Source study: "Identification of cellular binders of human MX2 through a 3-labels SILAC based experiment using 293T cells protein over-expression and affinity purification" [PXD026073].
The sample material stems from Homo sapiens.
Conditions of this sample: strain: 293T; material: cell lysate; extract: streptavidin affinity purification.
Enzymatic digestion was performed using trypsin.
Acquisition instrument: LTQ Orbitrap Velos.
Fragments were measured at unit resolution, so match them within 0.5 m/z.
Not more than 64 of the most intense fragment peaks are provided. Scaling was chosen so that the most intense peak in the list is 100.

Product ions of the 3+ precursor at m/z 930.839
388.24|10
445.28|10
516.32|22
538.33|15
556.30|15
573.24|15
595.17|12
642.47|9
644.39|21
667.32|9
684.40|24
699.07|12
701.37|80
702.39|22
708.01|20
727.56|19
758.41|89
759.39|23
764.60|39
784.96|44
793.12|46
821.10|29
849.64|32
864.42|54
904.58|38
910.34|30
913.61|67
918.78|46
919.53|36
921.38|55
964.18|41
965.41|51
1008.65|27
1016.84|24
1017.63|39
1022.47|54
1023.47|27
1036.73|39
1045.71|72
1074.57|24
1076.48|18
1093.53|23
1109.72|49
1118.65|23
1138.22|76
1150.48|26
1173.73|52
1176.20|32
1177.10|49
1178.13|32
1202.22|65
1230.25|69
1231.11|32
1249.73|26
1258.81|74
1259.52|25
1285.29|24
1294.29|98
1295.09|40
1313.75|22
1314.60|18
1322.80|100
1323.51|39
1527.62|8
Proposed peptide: ISSHIPLIIQFFM[+57.0215]LQTYGQQLQK [30%]; or ISSH[+57.0215]IPLIIQFFMLQTYGQQLQK [25%]; or [+57.0215]-ISSHIPLIIQFFMLQTYGQQLQK [10%]; or another sequence or form [35%]
Marked peaks, assuming the first:
388.24: y3
516.32: y4
538.33: b5
644.39: y5
684.40: y6-NH3
699.07: b12^2+
701.37: y6
702.39: y6 iso1
793.12: b13^2+
849.64: b14^2+
864.42: y7
913.61: b15^2+
964.18: b16^2+
965.41: y8
1022.47: y16^2+
1045.71: b17^2+
1074.57: b18^2+ or a10
1076.48: y9-NH3
1093.53: y9
1138.22: b19^2+
1202.22: b20^2+
1249.73: b11
1258.81: b21^2+
1313.75: b22-H2O^2+
1322.80: b22^2+